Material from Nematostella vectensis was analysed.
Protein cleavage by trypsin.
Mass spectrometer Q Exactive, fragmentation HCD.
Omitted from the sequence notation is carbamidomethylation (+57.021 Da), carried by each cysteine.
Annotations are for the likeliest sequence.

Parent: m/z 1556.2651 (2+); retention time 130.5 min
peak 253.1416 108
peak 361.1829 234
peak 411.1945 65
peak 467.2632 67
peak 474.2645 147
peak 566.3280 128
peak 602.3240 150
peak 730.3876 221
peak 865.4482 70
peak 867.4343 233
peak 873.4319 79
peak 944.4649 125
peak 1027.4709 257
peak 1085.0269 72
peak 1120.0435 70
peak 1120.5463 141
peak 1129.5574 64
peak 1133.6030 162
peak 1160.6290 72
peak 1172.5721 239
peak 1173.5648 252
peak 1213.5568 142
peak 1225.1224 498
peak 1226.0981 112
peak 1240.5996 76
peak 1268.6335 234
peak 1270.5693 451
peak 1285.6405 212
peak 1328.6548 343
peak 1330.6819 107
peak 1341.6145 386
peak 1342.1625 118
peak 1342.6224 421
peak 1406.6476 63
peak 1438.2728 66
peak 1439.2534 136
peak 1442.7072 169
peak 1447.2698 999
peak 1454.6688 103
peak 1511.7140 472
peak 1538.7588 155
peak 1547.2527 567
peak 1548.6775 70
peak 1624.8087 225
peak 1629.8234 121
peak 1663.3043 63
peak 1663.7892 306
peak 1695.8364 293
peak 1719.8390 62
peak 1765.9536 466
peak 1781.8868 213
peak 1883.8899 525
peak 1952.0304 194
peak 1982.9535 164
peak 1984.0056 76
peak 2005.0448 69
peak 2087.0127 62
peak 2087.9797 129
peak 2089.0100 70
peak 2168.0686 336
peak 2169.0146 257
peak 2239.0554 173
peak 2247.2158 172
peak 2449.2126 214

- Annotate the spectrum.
  361.1829 y3
474.2645 y4
602.3240 y5
730.3876 y6
867.4343 y7
1027.4709 y8
1213.5568 y9
1270.5693 y10
1341.6145 y11
1454.6688 y12
1511.7140 y13
1624.8087 y14
1695.8364 y15
1883.8899 y17
1982.9535 y18
2168.0686 y20
2239.0554 y21
1120.0435 y21(2+)
2449.2126 y23
1225.1224 y23(2+)
1268.6335 y24(2+)
1342.1625 y25(2+)
873.4319 b8
944.4649 b9
1129.5574 b11
1285.6405 b13
411.1945 b4-H2O
1547.2527 parent-H2O(2+)
467.2632 PIAGQ internal
566.3280 PIAGQV internal
1120.5463 y21(2+) 13C
1342.6224 y11 13C

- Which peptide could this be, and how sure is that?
  EVAEFSPIAGQVGMALGIAGWCHQQLGER (firm, 99%)

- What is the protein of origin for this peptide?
  Saccharopine dehydrogenase [NAD(+), L-lysine-forming] (NEMVEDRAFT_v1g165768, A7S2W5), residues 134 to 162.